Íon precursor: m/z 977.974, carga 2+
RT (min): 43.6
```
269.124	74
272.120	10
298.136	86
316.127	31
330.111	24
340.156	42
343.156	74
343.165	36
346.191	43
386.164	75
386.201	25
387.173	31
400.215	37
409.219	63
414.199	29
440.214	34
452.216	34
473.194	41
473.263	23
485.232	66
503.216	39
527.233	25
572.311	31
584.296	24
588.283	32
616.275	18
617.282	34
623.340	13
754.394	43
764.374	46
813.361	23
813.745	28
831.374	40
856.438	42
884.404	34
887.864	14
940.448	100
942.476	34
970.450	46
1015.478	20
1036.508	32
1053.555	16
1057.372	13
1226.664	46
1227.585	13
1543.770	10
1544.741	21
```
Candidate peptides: {"AGDVAAMNTALDAMTIAYR": 0.99}
PTMs: none; Calculated mass: 1953.9288 Da; Bond coverage: 11 of 18; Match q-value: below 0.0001; Source protein: Methyl-accepting chemotaxis protein (CCNA_00538, A0A0H3C5P6); Precursor neutral mass: 1953.933 Da; Order not shown by the fragments: A1-D3, N8-T9, D12-A13, T15-I16, A17-R19
Marked peaks:
mz,ion
343.165,b4
386.201,a5
409.219,y3
414.199,b5
485.232,b6
588.283,a7
616.275,b7
623.340,y5
754.394,y6
813.361,b9-H2O
831.374,b9
856.438,y16++
884.404,b10-H2O
940.448,y8
1015.478,b11
1036.508,y9-NH3
1053.555,y9

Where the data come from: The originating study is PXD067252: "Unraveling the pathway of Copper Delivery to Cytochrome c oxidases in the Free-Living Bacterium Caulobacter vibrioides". Biological source: Caulobacter vibrioides NA1000. Recorded for this sample: strain: NA1000; material: whole cells. For digestion, trypsin was used. Measured on timsTOF Pro.